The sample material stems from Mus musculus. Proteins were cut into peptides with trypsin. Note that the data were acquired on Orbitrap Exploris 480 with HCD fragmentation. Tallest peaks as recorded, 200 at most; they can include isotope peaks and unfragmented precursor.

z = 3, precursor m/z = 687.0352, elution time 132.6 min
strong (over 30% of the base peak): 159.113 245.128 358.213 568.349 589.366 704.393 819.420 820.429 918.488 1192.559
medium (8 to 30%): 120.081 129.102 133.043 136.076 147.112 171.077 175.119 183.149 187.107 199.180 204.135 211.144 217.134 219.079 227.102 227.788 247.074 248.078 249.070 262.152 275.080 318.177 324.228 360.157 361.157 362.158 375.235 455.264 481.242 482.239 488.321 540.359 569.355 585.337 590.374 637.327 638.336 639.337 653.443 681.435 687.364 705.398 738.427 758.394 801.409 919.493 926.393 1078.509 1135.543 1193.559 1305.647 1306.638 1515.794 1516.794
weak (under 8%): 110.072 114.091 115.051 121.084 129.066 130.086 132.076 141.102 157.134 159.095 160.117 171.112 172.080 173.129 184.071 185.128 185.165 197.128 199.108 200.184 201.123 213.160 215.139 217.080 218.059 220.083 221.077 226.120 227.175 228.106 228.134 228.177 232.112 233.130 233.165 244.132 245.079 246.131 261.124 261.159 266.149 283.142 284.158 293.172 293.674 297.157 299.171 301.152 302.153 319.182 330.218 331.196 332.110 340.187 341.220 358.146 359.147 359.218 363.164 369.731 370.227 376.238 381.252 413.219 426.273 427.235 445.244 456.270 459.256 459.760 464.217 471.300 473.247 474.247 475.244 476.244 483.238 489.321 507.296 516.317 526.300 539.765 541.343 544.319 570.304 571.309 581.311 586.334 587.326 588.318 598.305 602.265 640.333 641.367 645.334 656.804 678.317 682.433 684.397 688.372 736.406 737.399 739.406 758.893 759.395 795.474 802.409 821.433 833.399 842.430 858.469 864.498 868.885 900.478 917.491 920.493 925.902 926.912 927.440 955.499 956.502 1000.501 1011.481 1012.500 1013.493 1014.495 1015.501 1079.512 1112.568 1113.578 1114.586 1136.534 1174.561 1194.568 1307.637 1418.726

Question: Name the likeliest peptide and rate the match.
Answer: SVPFLPLLGGC(+57.02)VDDTILSR, very strong

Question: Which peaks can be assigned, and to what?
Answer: 819.420: y7, 159.113: a2, 245.128: internal PF, 918.488: y8, 1192.559: y11, 358.213: internal PFL, 820.429: y7 isotope, 704.393: y6, 589.366: y5, 568.349: internal PFLPL, 217.134: internal PF-CO, 375.235: y3, 211.144: internal LP, 133.043: imm. C(cam), 183.149: internal LP-CO, 1193.559: y11 isotope, 120.081: imm. F, 262.152: y2, 681.435: internal PFLPLL, 175.119: y1, 488.321: y4, 919.493: y8 isotope, 187.107: b2, 758.394: y14++, 1305.647: y12, 324.228: internal LPL, 1515.794: y14, 1135.543: y10, 801.409: y7-H2O, 705.398: y6 isotope, 455.264: internal PFLP, 569.355: internal PFLPL isotope, 199.180: internal LL-CO, 275.080: internal GGC(+57.02), 590.374: y5 isotope, 1516.794: y14 isotope, 201.123: internal LS, 246.131: internal PF isotope, 682.433: internal PFLPLL isotope, 758.893: y14++ isotope, 1194.568: y11 2nd isotope, 227.175: internal LL, 341.220: internal LLGG, 173.129: internal LS-CO, 821.433: y7 2nd isotope, 526.300: b5-H2O, 802.409: y7-H2O isotope, 376.238: y3 isotope, 359.218: internal PFL isotope, 115.051: internal GG, 413.219: b4-H2O, 233.165: internal FL-CO, 900.478: y8-H2O, 1174.561: y11-H2O, 215.139: internal TI, 171.112: internal LG, 218.059: internal GC(+57.02), 598.305: internal PLLGGC(+57.02), 381.252: internal PLLG, 160.117: a2 isotope, 759.395: y14++ 2nd isotope, 489.321: y4 isotope, 266.149: b3-H2O, 261.159: internal FL, 920.493: y8 2nd isotope, 228.134: internal LGG, 332.110: internal DDT, 456.270: internal PFLP isotope, 200.184: internal LL-CO isotope, 121.084: imm. F isotope, 1418.726: y13, 539.765: y9++, 217.080: internal DT, 284.158: b3, 197.128: internal VP, 641.367: b6

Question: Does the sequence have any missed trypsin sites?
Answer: Missed cleavages: none.

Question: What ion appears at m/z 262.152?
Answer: Peak at m/z 262.152, assigned y2: the last 2 residues (SR), charge 1+.

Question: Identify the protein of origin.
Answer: Large ribosomal subunit protein uL10m (Mrpl10, Q3TBW2), residues 170 to 188.